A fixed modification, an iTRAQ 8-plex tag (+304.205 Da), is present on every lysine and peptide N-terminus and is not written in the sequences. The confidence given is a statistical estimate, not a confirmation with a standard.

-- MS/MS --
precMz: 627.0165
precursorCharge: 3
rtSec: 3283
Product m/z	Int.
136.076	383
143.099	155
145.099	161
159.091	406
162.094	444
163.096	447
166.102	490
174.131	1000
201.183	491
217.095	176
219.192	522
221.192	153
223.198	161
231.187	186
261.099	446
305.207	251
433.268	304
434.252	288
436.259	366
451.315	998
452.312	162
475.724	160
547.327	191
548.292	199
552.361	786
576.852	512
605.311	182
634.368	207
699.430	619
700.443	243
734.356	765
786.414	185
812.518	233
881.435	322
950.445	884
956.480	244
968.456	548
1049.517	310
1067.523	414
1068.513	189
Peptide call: QDGQ(deam)FSVLFTK 0.99
Modified residues: deamidation on Q4
Formula: C72[13C]14H135N19[15N]2O25
Precursor mass error: -3.8 ppm
Backbone bonds with an ion: 9 of 10
Protein match: Alpha-2-HS-glycoprotein (AHSG, P12763)
Measured neutral mass: 1878.028 Da
Residues whose order the peaks leave open: F5-S6
Matched peaks:
y(1)+: 451.315
y(2)+: 552.361
y(3)+: 699.430
y(4)+: 812.518
b(1)+: 433.268
b(2)+: 548.292
b(3)+: 605.311
b(4)+: 734.356
b(6)+: 968.456
b(7)+: 1067.523
b(6)-H2O+: 950.445
b(7)-H2O+: 1049.517

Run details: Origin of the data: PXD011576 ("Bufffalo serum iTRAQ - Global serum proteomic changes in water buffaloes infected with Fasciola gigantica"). The sample was prepared from Bos taurus. Sample conditions: material: serum; extract: abundant protein depletion (ProteoMiner), tryptic peptides. The proteins had been digested by trypsin. Fragmentation was carried out by HCD, with LTQ Orbitrap as the instrument.